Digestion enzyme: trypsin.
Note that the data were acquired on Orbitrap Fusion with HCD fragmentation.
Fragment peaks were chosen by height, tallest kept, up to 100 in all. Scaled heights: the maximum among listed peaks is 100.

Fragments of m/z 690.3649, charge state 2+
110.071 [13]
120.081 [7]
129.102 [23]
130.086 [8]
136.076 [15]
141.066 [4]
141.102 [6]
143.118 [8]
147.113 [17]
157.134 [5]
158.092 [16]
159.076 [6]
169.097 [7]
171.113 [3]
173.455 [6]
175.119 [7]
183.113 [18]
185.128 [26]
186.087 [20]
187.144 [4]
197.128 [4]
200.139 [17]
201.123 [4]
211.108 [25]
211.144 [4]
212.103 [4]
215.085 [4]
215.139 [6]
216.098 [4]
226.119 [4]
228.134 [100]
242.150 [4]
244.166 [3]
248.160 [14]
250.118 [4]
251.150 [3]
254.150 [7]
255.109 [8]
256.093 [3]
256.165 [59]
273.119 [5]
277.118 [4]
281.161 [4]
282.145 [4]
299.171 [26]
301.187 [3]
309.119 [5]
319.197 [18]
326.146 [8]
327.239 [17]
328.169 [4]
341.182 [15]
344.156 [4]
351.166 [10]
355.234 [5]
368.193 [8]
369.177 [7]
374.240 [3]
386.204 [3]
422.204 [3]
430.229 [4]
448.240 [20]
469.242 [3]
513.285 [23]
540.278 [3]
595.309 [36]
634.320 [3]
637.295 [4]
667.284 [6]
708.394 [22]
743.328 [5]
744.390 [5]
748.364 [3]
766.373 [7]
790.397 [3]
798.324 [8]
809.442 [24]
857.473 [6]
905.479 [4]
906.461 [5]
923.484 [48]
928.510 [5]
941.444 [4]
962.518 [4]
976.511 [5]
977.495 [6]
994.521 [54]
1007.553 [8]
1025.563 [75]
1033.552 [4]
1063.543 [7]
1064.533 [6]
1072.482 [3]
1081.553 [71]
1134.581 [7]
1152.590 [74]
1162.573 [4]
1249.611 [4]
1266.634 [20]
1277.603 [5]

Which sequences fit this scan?
INASANTLFEATK, 0.99

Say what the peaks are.
147.113 → y1 +K
248.160 → y2 +T
319.197 → y3 +A
448.240 → y4 +E
595.309 → y5 +F
708.394 → y6 +L
809.442 → y7 +T
923.484 → y8 +N
994.521 → y9 +A
1081.553 → y10 +S
1152.590 → y11 +A
1266.634 → y12 +N
228.134 → b2 +IN
299.171 → b3 +A
386.204 → b4 +S
129.102 → y1-H2O
130.086 → y1-NH3
301.187 → y3-H2O
430.229 → y4-H2O
905.479 → y8-H2O
906.461 → y8-NH3
976.511 → y9-H2O
977.495 → y9-NH3
1063.543 → y10-H2O
1064.533 → y10-NH3
1134.581 → y11-H2O
1249.611 → y12-NH3
211.108 → b2-NH3
281.161 → b3-H2O
282.145 → b3-NH3
368.193 → b4-H2O
369.177 → b4-NH3
200.139 → a2
141.066 → int(AS-H2O)
158.092 → int(NA-CO)
159.076 → int(AS)
186.087 → int(NA)
187.144 → int(TL-CO)
197.128 → int(TL-H2O)
215.139 → int(TL)
216.098 → int(NT)
255.109 → int(NAS-H2O)
273.119 → int(NAS)
277.118 → int(FE)
344.156 → int(NASA)
120.081 → immonium F

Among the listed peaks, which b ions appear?
b2, b3 and b4.

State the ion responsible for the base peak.
Peak m/z 228.134 -> b2: the first 2 residues (IN), charge 1+.